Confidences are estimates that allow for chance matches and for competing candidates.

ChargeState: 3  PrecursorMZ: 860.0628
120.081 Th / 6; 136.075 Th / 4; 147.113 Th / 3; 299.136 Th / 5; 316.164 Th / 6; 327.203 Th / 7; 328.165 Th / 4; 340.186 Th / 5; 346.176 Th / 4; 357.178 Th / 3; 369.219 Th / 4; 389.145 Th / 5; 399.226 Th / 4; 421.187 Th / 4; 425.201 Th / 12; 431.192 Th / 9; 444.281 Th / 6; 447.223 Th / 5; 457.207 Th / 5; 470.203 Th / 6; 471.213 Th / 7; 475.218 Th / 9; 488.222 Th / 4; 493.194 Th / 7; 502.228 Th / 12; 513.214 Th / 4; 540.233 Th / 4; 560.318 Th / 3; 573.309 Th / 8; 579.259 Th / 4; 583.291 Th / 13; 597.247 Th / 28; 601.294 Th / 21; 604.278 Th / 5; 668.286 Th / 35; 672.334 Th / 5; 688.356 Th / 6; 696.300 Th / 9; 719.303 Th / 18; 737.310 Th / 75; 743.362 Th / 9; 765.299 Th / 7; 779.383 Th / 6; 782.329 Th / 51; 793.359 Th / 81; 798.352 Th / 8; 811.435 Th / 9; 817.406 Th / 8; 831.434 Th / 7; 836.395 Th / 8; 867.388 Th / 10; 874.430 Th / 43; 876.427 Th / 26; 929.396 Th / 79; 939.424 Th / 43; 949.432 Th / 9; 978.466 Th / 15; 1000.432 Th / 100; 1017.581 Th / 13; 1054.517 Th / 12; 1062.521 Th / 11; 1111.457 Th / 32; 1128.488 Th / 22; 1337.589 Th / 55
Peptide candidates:
1) LW[Oxidation]DAVPFTEFDLQAFNAGDYDK	likely
Precursor neutral mass: 2577.167 Da
Fragment assignments: 1000.432 -> y9, 929.396 -> y8, 737.310 -> int(PFTEFD), 1337.589 -> b11, 782.329 -> y7, 668.286 -> y6, 1111.457 -> y10-NH3, 597.247 -> y5, 1128.488 -> y10, 601.294 -> b5, 583.291 -> b5-H2O, 425.201 -> y3, 502.228 -> b4, 867.388 -> y15++, 475.218 -> int(PFTE), 431.192 -> b3, 765.299 -> y7-NH3, 493.194 -> int(TEFD), 120.081 -> immonium F, 316.164 -> b2, 389.145 -> int(W[Oxidation]DA), 328.165 -> int(PFT-H2O), 346.176 -> int(PFT), 540.233 -> y4, 136.075 -> immonium Y, 147.113 -> y1, 357.178 -> int(DLQ)

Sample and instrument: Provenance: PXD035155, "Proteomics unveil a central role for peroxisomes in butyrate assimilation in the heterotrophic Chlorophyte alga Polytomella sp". Source species: Polytomella sp. SAG 198.80. Digestion enzyme: trypsin. These spectra were measured on Q Exactive HF.